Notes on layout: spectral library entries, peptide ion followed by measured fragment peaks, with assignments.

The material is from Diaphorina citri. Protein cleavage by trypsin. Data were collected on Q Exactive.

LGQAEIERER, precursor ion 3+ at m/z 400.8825
84.04:1219[E-H2O immonium]  84.08:1837  86.10:10000[L/I immonium]  92.02:912
101.07:711[Q immonium]  110.07:1855  112.03:416  129.07:487
129.10:2351  130.09:875  136.08:1318  143.12:570[a2]
147.11:674  154.70:437  157.13:487  175.12:1818[y1]
186.09:1559[GQ internal]  230.63:805[y3++]  285.29:518  351.70:795[y5++]
359.42:470  422.22:534  434.74:470  451.74:930[y7++]
507.25:695[y8-NH3++]  507.76:849  515.77:616[y8++]  526.75:577
544.28:4888[y9++]  559.39:512  758.81:582  788.92:682
Reliability: 99%